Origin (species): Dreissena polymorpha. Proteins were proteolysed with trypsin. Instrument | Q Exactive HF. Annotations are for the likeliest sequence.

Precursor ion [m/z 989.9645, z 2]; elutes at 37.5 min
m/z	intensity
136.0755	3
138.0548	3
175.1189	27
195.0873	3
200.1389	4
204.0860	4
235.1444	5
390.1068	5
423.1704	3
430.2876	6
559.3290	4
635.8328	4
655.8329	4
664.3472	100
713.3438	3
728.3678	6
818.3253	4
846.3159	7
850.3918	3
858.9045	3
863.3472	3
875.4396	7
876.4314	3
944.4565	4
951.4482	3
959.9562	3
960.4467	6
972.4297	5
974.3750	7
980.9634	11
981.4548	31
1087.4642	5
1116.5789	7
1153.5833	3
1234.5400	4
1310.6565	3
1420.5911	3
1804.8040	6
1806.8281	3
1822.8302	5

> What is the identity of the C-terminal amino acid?
R (arginine).

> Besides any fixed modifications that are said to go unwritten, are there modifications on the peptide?
Yes. Modification entry: carbamidomethylation on C3.

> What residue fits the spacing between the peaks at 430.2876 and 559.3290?
They sit 129.0414 apart, and that matches glutamate (E) (residue mass 129.0426).

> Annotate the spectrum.
136.0755 immonium Y | 175.1189 y1 | 195.0873 internal-GH | 235.1444 a2 | 390.1068 internal-C[Carbamidomethyl]ND | 423.1704 b3 | 430.2876 y3 | 559.3290 y4 | 635.8328 y10++ | 655.8329 y11-NH3++ | 664.3472 y11++ | 713.3438 y12-NH3++ | 728.3678 y6-NH3 | 818.3253 a7 | 846.3159 b7 | 850.3918 y14-NH3++ | 858.9045 y14++ | 875.4396 y7-NH3 | 974.3750 b8 | 980.9634 precursor-H2O++ | 981.4548 precursor-NH3++ | 1087.4642 b9 | 1116.5789 y9-NH3 | 1234.5400 b10 | 1310.6565 y11-NH3 | 1420.5911 b12 | 1804.8040 b15

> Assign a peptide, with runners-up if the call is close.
{"YVC[Carbamidomethyl]NDGHQLFGEEVRR": 0.99}

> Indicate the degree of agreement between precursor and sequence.
Since the calculated m/z is 989.9630, the error works out to +1.5 ppm.